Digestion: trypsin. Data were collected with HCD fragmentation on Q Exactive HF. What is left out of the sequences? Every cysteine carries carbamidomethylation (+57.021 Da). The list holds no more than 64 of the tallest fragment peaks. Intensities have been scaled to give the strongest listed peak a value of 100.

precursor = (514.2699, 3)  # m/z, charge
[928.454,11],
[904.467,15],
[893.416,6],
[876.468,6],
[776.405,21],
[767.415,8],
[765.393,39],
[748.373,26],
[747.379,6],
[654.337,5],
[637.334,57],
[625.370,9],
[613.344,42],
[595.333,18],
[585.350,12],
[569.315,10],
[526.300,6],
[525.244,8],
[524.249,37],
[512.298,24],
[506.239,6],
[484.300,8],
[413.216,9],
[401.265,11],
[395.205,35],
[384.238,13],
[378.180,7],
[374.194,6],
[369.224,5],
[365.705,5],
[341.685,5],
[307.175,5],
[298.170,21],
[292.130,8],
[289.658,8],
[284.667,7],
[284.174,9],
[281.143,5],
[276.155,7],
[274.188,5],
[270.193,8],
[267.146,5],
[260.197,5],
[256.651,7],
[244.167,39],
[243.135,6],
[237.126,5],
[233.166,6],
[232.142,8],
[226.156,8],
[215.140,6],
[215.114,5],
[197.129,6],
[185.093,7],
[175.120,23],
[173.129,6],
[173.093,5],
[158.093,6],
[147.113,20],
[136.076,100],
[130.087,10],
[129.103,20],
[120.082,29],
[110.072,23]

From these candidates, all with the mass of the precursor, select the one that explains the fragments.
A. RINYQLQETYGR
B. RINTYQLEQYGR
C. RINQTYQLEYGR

C - RINQTYQLEYGR. Matched b and y ions by option: 5 for A, 7 for B and 15 for C.

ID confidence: very strong
What each peak is: 136.076: immonium Y, 158.093: y1-NH3, 175.120: y1, 215.114: y2-NH3, 215.140: internal LE-CO, 232.142: y2, 243.135: internal LE, 256.651: b4++, 270.193: b2, 292.130: internal YQ, 298.170: b5-H2O++, 307.175: b5++, 374.194: y6-H2O++, 378.180: y3-NH3, 384.238: b3, 395.205: y3, 484.300: a4, 506.239: y4-H2O, 512.298: b4, 524.249: y4, 585.350: a5, 595.333: b5-H2O, 613.344: b5, 637.334: y5, 747.379: y6-H2O, 748.373: y6-NH3, 765.393: y6, 776.405: b6, 876.468: a7, 904.467: b7, 928.454: y7